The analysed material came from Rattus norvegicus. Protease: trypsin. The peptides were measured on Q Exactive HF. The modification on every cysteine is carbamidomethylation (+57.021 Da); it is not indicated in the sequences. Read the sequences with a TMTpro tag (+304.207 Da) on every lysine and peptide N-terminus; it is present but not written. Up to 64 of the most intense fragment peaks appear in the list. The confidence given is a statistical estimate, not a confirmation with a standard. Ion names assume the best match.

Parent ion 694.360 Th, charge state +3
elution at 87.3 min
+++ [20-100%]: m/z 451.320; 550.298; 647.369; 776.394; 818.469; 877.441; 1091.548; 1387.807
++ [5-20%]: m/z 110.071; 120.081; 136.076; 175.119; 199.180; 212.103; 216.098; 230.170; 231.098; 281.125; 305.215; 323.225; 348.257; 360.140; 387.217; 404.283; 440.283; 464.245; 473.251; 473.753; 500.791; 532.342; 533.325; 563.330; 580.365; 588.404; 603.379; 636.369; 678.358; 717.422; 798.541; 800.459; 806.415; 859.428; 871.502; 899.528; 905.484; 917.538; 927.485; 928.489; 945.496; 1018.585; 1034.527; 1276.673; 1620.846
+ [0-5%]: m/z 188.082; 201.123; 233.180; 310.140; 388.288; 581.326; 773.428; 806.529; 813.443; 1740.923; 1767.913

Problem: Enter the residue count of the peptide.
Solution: Residues: 16.

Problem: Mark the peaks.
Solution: 175.12 = y1; 563.33 = y4; 678.36 = y5; 806.42 = y6; 905.48 = y7; 1034.53 = y8; 1091.55 = y9; 550.30 = b3; 776.39 = b5; 877.44 = b6; 859.43 = b6-H2O; 212.10 = int(GGP); 120.08 = imm(F); 305.22 = intact tag

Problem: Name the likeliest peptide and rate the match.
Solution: MGGPETLGEVQDFLQR (0.99)

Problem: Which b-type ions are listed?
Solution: b3, b5 and b6.

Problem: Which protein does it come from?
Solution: Ferrochelatase (Fech, A0A8I6GEM4), residues 106 to 121; number of other genes with the same peptide: 1.